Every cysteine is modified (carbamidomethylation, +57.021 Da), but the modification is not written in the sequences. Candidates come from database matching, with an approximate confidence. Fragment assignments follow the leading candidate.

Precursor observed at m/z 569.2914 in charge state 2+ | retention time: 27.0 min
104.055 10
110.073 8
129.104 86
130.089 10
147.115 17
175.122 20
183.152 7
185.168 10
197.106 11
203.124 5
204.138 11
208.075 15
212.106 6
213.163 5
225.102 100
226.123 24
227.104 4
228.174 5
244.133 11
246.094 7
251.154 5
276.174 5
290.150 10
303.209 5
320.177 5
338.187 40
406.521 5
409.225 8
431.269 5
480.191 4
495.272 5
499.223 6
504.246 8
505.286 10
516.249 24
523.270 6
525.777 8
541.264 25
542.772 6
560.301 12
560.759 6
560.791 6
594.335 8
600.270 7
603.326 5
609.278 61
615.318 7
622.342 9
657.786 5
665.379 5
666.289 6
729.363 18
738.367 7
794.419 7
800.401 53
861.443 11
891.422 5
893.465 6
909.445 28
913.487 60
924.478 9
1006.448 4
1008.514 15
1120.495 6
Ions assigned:
- 110.073: imm(H)
- 175.122: y1
- 197.106: a2
- 225.102: b2
- 227.104: internal PE
- 251.154: internal HL
- 290.150: y2
- 320.177: b3-H2O
- 338.187: b3
- 409.225: b4
- 495.272: a5
- 499.223: y4-NH3
- 516.249: y4
- 523.270: b5
- 525.777: y9++
- 615.318: y5
- 622.342: b6
- 729.363: y6
- 800.401: y7
- 913.487: y8
Likeliest peptide: SHLANVPEDR
Confidence: 0.90
Modified residues: none; Chemical formula: C47H76N16O17; Theoretical neutral mass: 1136.5574 Da; Mass error: +9.5 ppm; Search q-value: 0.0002; Species: Brochothrix thermosphacta
Apparently also in the isolation window: KVDEAYGAGVK [z=2] - y1 147.115, b2 228.174, y3 303.209, y5 431.269, y6 594.335, y8 794.419, y9 909.445, y10 1008.514

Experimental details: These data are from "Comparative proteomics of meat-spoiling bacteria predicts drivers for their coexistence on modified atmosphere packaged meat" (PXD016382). Recorded for this sample: material: bacterial cells; medium: meat simulation medium; time: exponential growth phase. Proteins were cut into peptides with trypsin. MS instrument: Q Exactive HF-X | fragmentation: HCD.